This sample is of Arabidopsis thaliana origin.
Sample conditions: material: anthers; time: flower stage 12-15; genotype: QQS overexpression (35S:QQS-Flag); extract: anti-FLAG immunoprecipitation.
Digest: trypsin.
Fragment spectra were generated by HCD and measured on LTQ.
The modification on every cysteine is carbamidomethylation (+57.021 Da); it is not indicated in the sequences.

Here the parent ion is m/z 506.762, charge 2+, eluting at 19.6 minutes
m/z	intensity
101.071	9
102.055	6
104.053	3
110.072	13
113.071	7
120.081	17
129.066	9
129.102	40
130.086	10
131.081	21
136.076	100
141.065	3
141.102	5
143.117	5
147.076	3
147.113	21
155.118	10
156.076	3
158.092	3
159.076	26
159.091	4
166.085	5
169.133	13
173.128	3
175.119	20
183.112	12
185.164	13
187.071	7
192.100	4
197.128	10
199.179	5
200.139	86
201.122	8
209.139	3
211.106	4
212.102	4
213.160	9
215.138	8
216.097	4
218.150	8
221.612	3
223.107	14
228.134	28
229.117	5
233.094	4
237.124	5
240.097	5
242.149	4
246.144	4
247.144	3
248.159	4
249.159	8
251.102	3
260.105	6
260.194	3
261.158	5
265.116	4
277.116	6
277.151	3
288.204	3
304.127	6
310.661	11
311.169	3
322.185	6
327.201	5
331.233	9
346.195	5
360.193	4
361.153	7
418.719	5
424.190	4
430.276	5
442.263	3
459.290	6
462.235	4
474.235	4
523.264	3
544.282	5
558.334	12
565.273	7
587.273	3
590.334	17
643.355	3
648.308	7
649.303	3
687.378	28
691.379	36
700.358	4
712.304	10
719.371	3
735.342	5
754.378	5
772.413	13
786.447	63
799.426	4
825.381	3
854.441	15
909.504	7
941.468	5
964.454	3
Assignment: ASYTMQLAK (firm)
Chemical formula: C44H73N11O14S
Matched intensity: 45%
Cleavages seen: 8 of 8
Labelled peaks: immonium Q 101.071 | immonium M 104.053 | y1-H2O 129.102 | y1-NH3 130.086 | a2 131.081 | immonium Y 136.076 | b2-H2O 141.065 | y1 147.113 | b2 159.076 | y2-H2O 200.139 | y2-NH3 201.122 | y2 218.150 | b3-H2O 304.127 | y3 331.233 | y6^2 346.195 | internal TMQ 361.153 | y7-H2O^2 418.719 | y4-NH3 442.263 | y4 459.290 | y8-H2O^2 462.235 | internal TMQL 474.235 | y5 590.334 | y6 691.379 | y7 854.441 | y8 941.468